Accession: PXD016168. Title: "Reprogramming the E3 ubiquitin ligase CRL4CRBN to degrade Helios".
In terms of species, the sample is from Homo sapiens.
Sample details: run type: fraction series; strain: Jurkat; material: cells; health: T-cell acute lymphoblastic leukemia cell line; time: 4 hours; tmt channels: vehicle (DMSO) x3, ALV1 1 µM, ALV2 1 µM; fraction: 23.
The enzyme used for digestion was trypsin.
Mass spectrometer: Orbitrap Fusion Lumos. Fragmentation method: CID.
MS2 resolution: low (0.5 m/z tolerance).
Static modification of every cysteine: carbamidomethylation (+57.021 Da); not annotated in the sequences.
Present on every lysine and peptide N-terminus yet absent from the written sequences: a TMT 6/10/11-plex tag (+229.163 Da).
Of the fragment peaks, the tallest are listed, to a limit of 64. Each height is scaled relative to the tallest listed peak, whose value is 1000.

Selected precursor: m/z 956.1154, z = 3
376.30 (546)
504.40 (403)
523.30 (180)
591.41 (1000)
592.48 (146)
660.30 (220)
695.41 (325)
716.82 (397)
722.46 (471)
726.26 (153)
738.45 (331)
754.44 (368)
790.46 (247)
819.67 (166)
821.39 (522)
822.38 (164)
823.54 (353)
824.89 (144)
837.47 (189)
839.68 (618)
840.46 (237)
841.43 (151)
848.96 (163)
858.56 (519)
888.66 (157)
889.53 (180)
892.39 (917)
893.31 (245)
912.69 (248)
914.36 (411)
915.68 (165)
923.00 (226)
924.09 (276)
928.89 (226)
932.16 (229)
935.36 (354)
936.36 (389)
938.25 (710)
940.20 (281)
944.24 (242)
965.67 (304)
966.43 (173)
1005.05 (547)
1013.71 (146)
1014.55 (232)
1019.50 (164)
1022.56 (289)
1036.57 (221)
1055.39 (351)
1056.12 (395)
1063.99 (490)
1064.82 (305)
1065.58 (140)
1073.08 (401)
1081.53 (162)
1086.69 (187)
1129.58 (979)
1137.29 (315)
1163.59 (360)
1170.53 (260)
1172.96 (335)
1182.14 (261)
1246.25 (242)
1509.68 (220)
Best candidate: W(+31.99)CNVQSTQDEFEELTM(+15.99)SQK
Conf.: probable, 85%
Runners-up: none of these [outside chance, 15%]
Formula: C115[13C]8H190N28[15N]2O44S2
Precursor error: +1.4 ppm
Bond coverage: 10 of 18
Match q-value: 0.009
Protein: Deoxycytidine kinase (DCK, P27707)
Explained peaks:
376.30: y1
504.40: y2
591.41: y3
592.48: y3 isotope
722.46: b3
738.45: y4
821.39: b4
822.38: b4 isotope
839.68: y5
1014.55: b14²⁺ or y15-H2O²⁺
1019.50: b6-NH3
1036.57: b6
1056.12: b15-H2O²⁺
1073.08: y16²⁺
1081.53: y7
1182.14: b17²⁺
1246.25: b18²⁺
1509.68: b10